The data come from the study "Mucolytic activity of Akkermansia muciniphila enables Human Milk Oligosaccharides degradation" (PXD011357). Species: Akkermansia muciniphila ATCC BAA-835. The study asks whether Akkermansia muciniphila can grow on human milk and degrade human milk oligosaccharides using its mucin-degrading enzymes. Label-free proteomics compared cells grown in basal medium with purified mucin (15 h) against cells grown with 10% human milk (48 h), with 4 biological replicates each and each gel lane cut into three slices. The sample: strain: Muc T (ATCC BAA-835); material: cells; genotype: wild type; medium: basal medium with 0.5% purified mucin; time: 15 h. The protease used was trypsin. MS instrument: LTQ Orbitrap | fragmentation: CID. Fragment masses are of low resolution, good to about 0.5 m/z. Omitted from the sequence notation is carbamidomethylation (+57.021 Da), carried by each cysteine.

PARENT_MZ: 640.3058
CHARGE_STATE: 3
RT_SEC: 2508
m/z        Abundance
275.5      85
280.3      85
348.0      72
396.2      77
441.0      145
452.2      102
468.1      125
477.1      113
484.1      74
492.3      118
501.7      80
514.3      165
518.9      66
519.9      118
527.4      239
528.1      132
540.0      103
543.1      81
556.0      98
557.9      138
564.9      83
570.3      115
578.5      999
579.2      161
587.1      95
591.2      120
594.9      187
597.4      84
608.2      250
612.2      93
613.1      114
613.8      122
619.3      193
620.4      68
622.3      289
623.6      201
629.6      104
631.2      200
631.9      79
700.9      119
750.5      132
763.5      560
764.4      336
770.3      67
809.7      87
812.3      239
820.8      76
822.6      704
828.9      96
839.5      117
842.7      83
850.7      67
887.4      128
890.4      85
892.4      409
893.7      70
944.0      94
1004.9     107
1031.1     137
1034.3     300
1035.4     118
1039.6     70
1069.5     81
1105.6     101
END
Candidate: RPVDPEDAFEPFGWEK 99%
Calculated monoisotopic mass: 1917.8897 Da
Mass error: +3.0 ppm
Matched intensity: 39%
Backbone bonds with an ion: 8 of 15
Source protein: Amino acid permease-associated region (Amuc_0037, B2UL95)
Location: 462-477
Observed mass: 1917.896 Da
Peak labels: 578.5 b10++; 822.6 b14++; 763.5 y6; 892.4 y7; 764.4 y6 M+1; 514.3 b9++; 441.0 b8++; 468.1 b4; 613.8 y10++; 700.9 b12++; 556.0 y9++; 348.0 b6++; 1039.6 y8